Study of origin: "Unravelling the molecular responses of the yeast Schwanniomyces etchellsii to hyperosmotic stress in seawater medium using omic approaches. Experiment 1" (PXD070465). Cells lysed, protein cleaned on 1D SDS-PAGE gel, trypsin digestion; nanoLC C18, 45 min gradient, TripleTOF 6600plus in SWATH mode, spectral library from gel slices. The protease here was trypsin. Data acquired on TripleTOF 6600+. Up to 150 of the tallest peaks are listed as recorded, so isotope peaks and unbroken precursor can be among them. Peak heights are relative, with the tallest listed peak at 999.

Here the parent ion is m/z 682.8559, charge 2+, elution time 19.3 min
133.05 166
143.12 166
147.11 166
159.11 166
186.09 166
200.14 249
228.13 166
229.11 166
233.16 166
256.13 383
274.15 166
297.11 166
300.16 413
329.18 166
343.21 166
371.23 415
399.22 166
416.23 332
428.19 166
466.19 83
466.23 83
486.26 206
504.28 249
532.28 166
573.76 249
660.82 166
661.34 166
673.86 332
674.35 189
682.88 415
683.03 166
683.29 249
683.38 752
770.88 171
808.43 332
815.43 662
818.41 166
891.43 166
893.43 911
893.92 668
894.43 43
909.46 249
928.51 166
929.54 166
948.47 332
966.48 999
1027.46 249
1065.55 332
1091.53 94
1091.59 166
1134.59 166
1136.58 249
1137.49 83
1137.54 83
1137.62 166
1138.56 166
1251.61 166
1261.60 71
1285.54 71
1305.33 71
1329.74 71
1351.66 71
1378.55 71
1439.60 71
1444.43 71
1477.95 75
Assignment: LDAVGTFADGTAVK (very strong)
Modifications: none; Elemental formula: C60H97N15O21; Calculated mass: 1363.6983 Da; Precursor error: -0.8 ppm; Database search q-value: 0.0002
What each peak is:
| m/z | ion |
|---|---|
| 147.11 | y1 |
| 808.43 | y8 |
| 909.46 | y9 |
| 966.48 | y10 |
| 1065.55 | y11 |
| 1136.58 | y12 |
| 1251.61 | y13 |
| 229.11 | b2 |
| 300.16 | b3 |
| 399.22 | b4 |
| 948.47 | y10-H2O |
| 371.23 | a4 |
| 673.86 | prec-H2O(2+) |
| 674.35 | prec-NH3(2+) |
| 228.13 | AVG internal |
| 329.18 | AVGT internal |